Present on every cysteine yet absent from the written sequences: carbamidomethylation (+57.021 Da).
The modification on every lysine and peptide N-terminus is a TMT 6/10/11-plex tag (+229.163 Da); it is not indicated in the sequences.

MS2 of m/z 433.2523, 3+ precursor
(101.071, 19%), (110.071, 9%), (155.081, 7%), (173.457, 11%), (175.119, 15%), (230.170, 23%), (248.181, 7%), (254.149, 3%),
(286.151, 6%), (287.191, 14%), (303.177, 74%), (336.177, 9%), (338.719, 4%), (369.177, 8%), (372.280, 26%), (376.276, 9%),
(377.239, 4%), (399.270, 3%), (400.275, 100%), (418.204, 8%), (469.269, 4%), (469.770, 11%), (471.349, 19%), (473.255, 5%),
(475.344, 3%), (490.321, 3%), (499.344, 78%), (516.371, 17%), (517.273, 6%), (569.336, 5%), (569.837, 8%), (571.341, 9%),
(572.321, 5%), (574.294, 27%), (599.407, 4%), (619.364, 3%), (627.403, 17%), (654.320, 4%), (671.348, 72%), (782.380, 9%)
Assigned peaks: 400.275 is b2, 499.344 is b3, 303.177 is y2, 671.348 is y6, 574.294 is y5, 372.280 is a2, 230.170 is cleaved tag, 471.349 is a3, 101.071 is Q immonium, 627.403 is b4, 175.119 is y1, 287.191 is b1, 336.177 is y6(2+), 782.380 is y7-17, 418.204 is y3, 369.177 is PGVD internal, 155.081 is PG internal, 517.273 is y4, 286.151 is y2-17, 599.407 is a4, 654.320 is y6-17, 254.149 is PGV internal
Leading candidate: GLVQPGVDQR
Match confidence: near certain, 99%
Modifications: only the fixed ones; Theoretical neutral mass: 1296.7353 Da; Precursor mass error: -0.2 ppm; Share of listed intensity explained: 82%; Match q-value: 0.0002; Source protein: Glutamine-rich protein 2 (QRICH2, Q9H0J4); Order not fixed by the main ion series: none

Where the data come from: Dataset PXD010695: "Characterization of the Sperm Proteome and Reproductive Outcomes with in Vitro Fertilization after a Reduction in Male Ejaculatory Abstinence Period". The material is from Homo sapiens. Experimental condition: material: sperm from semen; clinical group: normal. enzyme=trypsin. For these measurements the instrument was Orbitrap Fusion and fragmentation was done by HCD.